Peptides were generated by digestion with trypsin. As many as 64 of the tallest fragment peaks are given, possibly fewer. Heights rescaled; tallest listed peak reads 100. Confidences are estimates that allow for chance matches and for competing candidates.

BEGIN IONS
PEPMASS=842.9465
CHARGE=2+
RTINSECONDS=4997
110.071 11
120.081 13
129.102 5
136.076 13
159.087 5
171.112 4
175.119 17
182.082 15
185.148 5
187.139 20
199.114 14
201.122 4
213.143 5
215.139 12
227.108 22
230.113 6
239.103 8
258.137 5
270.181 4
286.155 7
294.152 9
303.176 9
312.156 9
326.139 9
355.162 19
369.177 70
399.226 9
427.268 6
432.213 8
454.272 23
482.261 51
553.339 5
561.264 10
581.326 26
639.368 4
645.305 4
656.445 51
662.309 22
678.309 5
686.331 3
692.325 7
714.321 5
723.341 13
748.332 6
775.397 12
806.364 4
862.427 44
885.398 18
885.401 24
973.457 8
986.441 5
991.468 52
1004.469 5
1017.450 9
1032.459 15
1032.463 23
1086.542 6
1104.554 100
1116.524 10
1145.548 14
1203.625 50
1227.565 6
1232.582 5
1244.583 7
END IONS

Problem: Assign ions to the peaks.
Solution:
ion	m/z
internal GL	171.112
y1	175.119
internal TV	201.122
internal LT	215.139
internal VGL	270.181
y2-NH3	286.155
y2	303.176
b3	312.156
b4	369.177
b5	482.261
a6	553.339
y4	561.264
b6	581.326
y5	662.309
y6	775.397
y7	862.427
y8-H2O	973.457
y8	991.468
y9-H2O	1086.542
y9	1104.554
y10	1203.625

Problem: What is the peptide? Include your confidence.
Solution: {"(-17.03)-QTVGLVLESLTEEQR": 0.90}